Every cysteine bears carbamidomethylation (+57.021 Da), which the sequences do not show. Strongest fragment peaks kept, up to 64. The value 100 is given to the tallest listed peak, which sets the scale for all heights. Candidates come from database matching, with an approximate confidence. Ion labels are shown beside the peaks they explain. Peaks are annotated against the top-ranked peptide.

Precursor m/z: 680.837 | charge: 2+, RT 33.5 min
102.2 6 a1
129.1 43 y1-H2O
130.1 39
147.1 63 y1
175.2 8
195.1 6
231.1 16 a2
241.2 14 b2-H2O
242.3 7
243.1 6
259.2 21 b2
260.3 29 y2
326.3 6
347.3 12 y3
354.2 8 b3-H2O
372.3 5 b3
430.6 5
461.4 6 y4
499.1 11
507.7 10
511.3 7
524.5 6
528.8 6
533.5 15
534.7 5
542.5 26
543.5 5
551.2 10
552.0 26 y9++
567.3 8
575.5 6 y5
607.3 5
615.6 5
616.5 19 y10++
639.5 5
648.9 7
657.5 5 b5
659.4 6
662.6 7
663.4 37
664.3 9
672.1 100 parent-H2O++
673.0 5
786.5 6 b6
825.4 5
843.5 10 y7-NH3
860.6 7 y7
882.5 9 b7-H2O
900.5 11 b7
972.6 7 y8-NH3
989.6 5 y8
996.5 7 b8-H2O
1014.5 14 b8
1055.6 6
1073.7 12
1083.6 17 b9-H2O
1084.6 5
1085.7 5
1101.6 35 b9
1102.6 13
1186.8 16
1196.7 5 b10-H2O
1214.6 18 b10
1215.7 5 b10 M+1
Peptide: EELERENNSLK (high)
Modified residues: none | Matched intensity: 62% | Cleavages seen: 10 of 10

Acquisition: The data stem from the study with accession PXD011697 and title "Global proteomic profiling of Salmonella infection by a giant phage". Recorded for this sample: organism: Salmonella enterica serovar Typhimurium; material: cells; medium: M9CA medium with glucose. Proteins were cut into peptides with trypsin. Source instrument: Orbitrap Fusion Lumos. Fragment masses are of low resolution, good to about 0.5 m/z.